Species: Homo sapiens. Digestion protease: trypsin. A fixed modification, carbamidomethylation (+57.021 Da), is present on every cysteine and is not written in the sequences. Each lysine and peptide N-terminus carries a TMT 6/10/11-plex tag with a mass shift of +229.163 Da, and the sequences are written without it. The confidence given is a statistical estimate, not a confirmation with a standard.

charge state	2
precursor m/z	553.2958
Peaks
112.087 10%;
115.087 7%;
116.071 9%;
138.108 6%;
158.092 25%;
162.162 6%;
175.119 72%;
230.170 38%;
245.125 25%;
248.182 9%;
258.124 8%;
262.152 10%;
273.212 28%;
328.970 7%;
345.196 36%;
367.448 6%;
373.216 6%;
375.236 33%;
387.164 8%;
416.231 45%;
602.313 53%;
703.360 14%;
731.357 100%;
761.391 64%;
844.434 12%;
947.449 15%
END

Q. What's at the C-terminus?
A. Arginine (R)

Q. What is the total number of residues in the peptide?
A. 7 residues.

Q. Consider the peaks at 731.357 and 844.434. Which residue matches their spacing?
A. The observed gap, 113.077, agrees with the residue mass of leucine or isoleucine (L/I), 113.084.

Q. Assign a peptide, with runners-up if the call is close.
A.
#1 DAWEISR - very strong, 99%

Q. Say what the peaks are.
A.
mz,ion
112.087,imm(R-NH3)
158.092,y1-NH3
175.119,y1
230.170,whole tag
245.125,y2-NH3
258.124,int AW
262.152,y2
345.196,b1
375.236,y3
387.164,int AWE
416.231,b2
602.313,b3
703.360,a4
731.357,b4
761.391,y6
844.434,b5

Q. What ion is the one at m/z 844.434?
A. The peak at m/z 844.434 is assigned to b5, which represents the first 5 residues (DAWEI), charge 1+.

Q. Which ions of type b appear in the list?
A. b1, b2, b3, b4 and b5.

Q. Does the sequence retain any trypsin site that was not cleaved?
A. Missed sites: 0.

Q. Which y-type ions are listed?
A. y1, y2, y3 and y6.